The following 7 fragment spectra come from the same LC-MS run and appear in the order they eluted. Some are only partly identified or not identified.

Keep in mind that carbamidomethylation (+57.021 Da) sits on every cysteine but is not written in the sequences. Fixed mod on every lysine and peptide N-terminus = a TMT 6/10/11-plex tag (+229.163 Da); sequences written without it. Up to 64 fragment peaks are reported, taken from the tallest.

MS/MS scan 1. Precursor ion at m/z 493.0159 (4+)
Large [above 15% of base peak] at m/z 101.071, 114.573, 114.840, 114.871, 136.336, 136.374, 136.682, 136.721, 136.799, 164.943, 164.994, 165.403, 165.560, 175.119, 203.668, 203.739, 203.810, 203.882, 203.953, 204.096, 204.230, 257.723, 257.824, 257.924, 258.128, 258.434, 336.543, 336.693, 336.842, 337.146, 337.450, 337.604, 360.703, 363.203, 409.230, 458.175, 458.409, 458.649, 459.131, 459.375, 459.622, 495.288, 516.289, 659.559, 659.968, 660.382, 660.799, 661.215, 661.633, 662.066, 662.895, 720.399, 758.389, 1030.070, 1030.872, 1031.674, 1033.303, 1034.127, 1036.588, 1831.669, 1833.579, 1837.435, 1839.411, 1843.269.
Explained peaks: y(1) at 175.119; y(4) at 516.289; y(6) at 758.389; b(2) at 495.288; b(4) at 720.399; b(4)^2 at 360.703; b(5)^2 at 409.230; imm(Q) at 101.071
Peptide candidates: {"QHPQPPPAQNQNQVR via the M+1 peak": "medium, 75%"}
Precursor neutral mass: 1968.034 Da (M+1 peak)

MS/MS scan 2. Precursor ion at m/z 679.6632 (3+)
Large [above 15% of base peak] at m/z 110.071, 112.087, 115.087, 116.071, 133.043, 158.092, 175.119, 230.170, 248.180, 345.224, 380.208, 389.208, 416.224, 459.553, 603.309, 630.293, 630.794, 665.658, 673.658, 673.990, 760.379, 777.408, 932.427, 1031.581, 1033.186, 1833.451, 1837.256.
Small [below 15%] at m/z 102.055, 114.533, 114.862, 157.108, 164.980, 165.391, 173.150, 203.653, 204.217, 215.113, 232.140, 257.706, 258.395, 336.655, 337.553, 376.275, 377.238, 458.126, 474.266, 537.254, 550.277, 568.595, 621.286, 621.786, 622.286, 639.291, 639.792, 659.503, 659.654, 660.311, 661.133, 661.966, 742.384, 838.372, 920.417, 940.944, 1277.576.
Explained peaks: y(1) at 175.119; y(2) at 232.140; y(3) at 345.224; y(4) at 474.266; y(5) at 603.309; y(6)^2 at 380.208; y(9)^2 at 550.277; y(10)^2 at 630.293; b(1) at 377.238; b(4) at 777.408; b(4)^2 at 389.208; b(8) at 1277.576; b(8)^2 at 639.291; y(1)-H2O at 157.108; y(1)-NH3 at 158.092; y(2)-NH3 at 215.113; y(6)-NH3 at 742.384; y(10)-H2O^2 at 621.286; b(4)-NH3 at 760.379; b(5)-NH3 at 920.417; p-NH3^3 at 673.658; imm(E) at 102.055; imm(R-NH3) at 112.087; imm(C(cam)) at 133.043; tag ion at 230.170; y(10)-H2O^2 isotope at 621.786; y(10)-H2O^2 2nd isotope at 622.286; y(10)^2 isotope at 630.794; b(8)^2 isotope at 639.792; p-NH3^3 isotope at 673.990
Peptide candidates: {"FREDCPQDREELGR via the M+1 peak": "high, 99%"}
Chemical formula: C81[13C]4H135N26[15N]O29S | Monoisotopic mass: 2034.9744 Da | Share of listed intensity explained: 65% | Precursor neutral mass: 2035.968 Da (M+1 peak)

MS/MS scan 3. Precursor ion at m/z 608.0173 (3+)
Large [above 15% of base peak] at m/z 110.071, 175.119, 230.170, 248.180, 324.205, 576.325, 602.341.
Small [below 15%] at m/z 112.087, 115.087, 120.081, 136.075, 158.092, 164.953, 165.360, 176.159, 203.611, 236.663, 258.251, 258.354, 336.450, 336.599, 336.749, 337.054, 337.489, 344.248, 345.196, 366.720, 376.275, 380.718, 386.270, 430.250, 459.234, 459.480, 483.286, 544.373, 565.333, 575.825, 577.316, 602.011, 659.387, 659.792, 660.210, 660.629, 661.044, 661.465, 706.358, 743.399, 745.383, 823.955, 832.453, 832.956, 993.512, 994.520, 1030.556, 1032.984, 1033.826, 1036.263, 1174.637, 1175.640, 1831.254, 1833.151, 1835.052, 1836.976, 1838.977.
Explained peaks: y(1) at 175.119; y(3)^2 at 324.205; b(1) at 386.270; b(4)^2 at 380.718; b(5)^2 at 430.250; b(8) at 1174.637; y(1)-NH3 at 158.092; b(2)-NH3 at 483.286; b(4)-NH3 at 743.399; p-NH3^3 at 602.011; imm(R-NH3) at 112.087; imm(Y) at 136.075; tag ion at 230.170; p-NH3^3 isotope at 602.341; b(8) isotope at 1175.640
Peptide candidates: {"RNPYVLSDKDR via the M+1 peak": "high, 99%"}
Chemical formula: C74[13C]8H135N21[15N]2O23 | Monoisotopic mass: 1820.0310 Da | Share of listed intensity explained: 30% | Precursor neutral mass: 1821.030 Da (M+1 peak)

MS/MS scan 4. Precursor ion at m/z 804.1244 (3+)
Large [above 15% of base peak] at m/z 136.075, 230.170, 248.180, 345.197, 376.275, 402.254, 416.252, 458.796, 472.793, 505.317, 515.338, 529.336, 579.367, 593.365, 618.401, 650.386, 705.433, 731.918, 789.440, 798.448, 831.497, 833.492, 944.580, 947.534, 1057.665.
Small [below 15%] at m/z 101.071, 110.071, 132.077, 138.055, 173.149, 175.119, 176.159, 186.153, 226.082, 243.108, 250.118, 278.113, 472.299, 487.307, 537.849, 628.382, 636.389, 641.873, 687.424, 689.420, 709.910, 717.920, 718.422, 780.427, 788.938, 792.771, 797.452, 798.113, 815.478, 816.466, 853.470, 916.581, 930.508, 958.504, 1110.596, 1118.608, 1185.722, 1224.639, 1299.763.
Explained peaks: y(1) at 376.275; y(2) at 505.317; y(3) at 618.401; y(4) at 705.433; y(5) at 833.492; y(6) at 947.534; y(7) at 1110.596; y(8) at 1224.639; b(1) at 345.197; b(3) at 831.497; b(3)^2 at 416.252; b(4) at 944.580; b(4)^2 at 472.793; b(5) at 1057.665; b(5)^2 at 529.336; b(6) at 1185.722; b(6)^2 at 593.365; b(7) at 1299.763; b(7)^2 at 650.386; b(8)^2 at 731.918; b(9)^2 at 788.938; y(2)-H2O at 487.307; y(4)-H2O at 687.424; y(5)-H2O at 815.478; y(5)-NH3 at 816.466; y(6)-NH3 at 930.508; b(7)-NH3^2 at 641.873; b(9)-NH3^2 at 780.427; a(4) at 916.581; p-NH3^3 at 798.113; QN internal at 243.108; NY-CO internal at 250.118; NY internal at 278.113; imm(Q) at 101.071; imm(Y) at 136.075; tag ion at 230.170; b(9)^2 isotope at 789.440; p-NH3^3 isotope at 798.448
Peptide candidates: {"DKEILQNYNQSLEK via the M+1 peak": "high, 99%"}
Chemical formula: C98[13C]12H180N23[15N]3O33 | Monoisotopic mass: 2408.3520 Da | Share of listed intensity explained: 79% | Precursor neutral mass: 2409.351 Da (M+1 peak)

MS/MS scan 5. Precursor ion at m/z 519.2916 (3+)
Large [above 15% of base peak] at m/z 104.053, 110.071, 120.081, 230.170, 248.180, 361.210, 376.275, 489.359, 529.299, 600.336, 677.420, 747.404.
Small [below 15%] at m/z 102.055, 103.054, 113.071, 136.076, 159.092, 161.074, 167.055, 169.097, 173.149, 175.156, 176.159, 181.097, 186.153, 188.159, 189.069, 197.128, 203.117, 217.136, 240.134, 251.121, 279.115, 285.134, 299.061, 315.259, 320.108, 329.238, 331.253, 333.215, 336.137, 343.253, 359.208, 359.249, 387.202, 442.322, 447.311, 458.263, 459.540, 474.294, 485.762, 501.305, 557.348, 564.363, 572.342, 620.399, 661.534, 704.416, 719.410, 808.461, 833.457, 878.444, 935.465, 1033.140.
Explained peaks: y(1) at 376.275; y(2) at 489.359; y(3) at 620.399; y(4) at 677.420; y(5) at 808.461; b(1) at 361.210; b(2) at 458.263; b(3) at 529.299; b(4) at 600.336; b(5) at 747.404; b(6) at 878.444; b(7) at 935.465; y(1)-NH3 at 359.249; a(1) at 333.215; a(3) at 501.305; a(4) at 572.342; a(5) at 719.410; MG-CO internal at 161.074; PA internal at 169.097; MG internal at 189.069; PAA internal at 240.134; FM-CO internal at 251.121; FM internal at 279.115; MGM internal at 320.108; FMG internal at 336.137; PAAF internal at 387.202; imm(M) at 104.053; imm(F) at 120.081; tag ion at 230.170
Peptide candidates: {"MPAAFMGMLK via the M+1 peak": "high, 99%"}
Chemical formula: C65[13C]8H121N13[15N]2O15S3 | Monoisotopic mass: 1553.8538 Da | Share of listed intensity explained: 81% | Precursor neutral mass: 1554.853 Da (M+1 peak)

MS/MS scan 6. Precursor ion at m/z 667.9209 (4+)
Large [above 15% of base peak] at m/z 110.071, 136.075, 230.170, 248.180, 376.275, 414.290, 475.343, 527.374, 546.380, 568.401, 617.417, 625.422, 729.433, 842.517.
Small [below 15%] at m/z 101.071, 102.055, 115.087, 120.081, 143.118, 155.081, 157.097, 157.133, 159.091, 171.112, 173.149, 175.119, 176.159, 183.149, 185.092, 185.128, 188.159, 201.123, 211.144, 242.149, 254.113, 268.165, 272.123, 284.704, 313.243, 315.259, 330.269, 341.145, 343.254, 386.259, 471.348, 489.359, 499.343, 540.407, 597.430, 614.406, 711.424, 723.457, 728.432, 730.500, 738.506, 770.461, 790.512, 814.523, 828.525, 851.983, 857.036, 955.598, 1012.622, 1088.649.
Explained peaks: y(1) at 376.275; y(2) at 475.343; y(3) at 546.380; y(4) at 617.417; y(5) at 730.500; y(9) at 1088.649; y(10)^2 at 723.457; y(12)^2 at 828.525; y(13)^2 at 857.036; b(1) at 343.254; b(2) at 414.290; b(3) at 527.374; b(4) at 614.406; b(5) at 729.433; b(6) at 842.517; b(7) at 955.598; b(8) at 1012.622; b(11)^2 at 790.512; b(5)-H2O at 711.424; a(1) at 315.259; a(6) at 814.523; LG-CO internal at 143.118; GP internal at 155.081; PS-CO internal at 157.097; AL-CO internal at 157.133; LG internal at 171.112; PL-CO internal at 183.149; PS internal at 185.092; AL internal at 185.128; LS internal at 201.123; PL internal at 211.144; AAV internal at 242.149; PSS-H2O internal at 254.113; LGP internal at 268.165; PSS internal at 272.123; LK internal at 471.348; PLK internal at 568.401; GPLK internal at 625.422; tag ion at 230.170
Peptide candidates: {"LALSDLLGPLKPSSSLAAVK via the M+1 peak": "high, 99%"}
Chemical formula: C114[13C]12H218N25[15N]3O33 | Monoisotopic mass: 2666.6555 Da | Share of listed intensity explained: 77% | Precursor neutral mass: 2667.654 Da (M+1 peak)

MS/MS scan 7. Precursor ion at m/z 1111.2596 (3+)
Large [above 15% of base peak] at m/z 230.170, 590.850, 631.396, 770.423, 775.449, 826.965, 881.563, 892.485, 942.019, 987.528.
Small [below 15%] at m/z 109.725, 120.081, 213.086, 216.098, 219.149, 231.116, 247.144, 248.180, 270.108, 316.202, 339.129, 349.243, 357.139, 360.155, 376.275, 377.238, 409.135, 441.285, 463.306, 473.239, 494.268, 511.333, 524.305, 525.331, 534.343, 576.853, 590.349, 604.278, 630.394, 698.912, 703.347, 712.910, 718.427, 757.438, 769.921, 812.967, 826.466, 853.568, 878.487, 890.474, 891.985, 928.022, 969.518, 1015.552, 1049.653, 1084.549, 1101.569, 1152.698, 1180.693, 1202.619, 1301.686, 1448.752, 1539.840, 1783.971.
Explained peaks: y(1) at 376.275; y(2) at 463.306; y(3) at 534.343; y(4) at 631.396; y(4)^2 at 316.202; y(5) at 718.427; y(6) at 775.449; y(7) at 890.474; y(8) at 987.528; y(8)^2 at 494.268; y(9) at 1101.569; y(10) at 1202.619; y(11) at 1301.686; y(12) at 1448.752; b(1) at 377.238; b(2) at 524.305; b(3) at 881.563; b(3)^2 at 441.285; b(5) at 1049.653; b(5)^2 at 525.331; b(6) at 1180.693; b(6)^2 at 590.850; b(8)^2 at 712.910; b(9) at 1539.840; b(9)^2 at 770.423; b(10)^2 at 826.965; b(11) at 1783.971; b(11)^2 at 892.485; b(12)^2 at 942.019; b(13)^2 at 1015.552; y(6)-H2O at 757.438; y(8)-H2O at 969.518; y(9)-NH3 at 1084.549; a(1) at 349.243; a(3) at 853.568; a(6) at 1152.698; PD internal at 213.086; TN internal at 216.098; VF-CO internal at 219.149; MV internal at 231.116; VF internal at 247.144; PDG internal at 270.108; PDGS internal at 357.139; PFD internal at 360.155; PFDL internal at 473.239; PFDLM internal at 604.278; PFDLMV internal at 703.347; imm(F) at 120.081; tag ion at 230.170
Peptide candidates: {"FFKPAMPFDLMVFVTNPDGSPASK via the M+1 peak": "fairly high, 90%"}
Chemical formula: C148[13C]12H243N30[15N]3O39S2 | Monoisotopic mass: 3329.7801 Da | Share of listed intensity explained: 93% | Precursor neutral mass: 3330.757 Da (M+1 peak)

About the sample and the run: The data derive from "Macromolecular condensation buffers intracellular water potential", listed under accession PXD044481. This sample is of Mus musculus origin. Recorded for this sample: material: primary lung fibroblasts; tmt channels: control, hypoosmotic, hyperosmotic, low temperature, high temperature (duplicates) mixed in one run. Enzyme: trypsin. Recorded with HCD fragmentation (instrument: Q Exactive).